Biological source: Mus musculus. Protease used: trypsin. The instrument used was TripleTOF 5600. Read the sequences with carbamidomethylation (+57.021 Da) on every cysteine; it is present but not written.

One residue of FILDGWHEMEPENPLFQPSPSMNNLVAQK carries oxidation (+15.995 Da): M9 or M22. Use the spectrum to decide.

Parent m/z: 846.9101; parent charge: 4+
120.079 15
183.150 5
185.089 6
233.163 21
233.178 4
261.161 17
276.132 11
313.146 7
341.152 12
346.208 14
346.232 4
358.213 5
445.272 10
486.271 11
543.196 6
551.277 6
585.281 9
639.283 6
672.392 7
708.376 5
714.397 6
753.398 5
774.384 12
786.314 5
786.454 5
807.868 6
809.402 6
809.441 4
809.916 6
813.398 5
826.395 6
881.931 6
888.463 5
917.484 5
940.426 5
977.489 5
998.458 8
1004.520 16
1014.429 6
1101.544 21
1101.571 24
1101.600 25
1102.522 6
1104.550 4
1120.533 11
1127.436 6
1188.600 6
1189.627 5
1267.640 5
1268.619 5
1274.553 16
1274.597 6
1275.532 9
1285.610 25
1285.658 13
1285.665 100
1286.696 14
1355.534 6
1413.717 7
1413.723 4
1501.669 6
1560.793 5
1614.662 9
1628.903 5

Site: M9. Peptide: FILDGWHEM[Oxidation]EPENPLFQPSPSMNNLVAQK. There is a fit between y9+ at 1004.520, y10+ at 1101.571 and b10+ at 1274.553 and M9, and none between y9+ at 1004.520, y10+ at 1101.571 and b10+ at 1274.553 and M22.

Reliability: 99%
Peak assignments: imm. F at 120.079; a2+ at 233.163; b2+ at 261.161; y3+ at 346.208; internal PLF at 358.213; y4+ at 445.272; internal PLFQ at 486.271; internal PENPL at 551.277; y6+ at 672.392; y7+ at 786.454; y8+ at 917.484; b8+ at 998.458; y9+ at 1004.520; y10+ at 1101.571; y20++ at 1120.533; y11+ at 1188.600; y12-H2O+ at 1267.640; y12-NH3+ at 1268.619; b10+ at 1274.553; y12+ at 1285.658; y13+ at 1413.717; y14+ at 1560.793; b13+ at 1614.662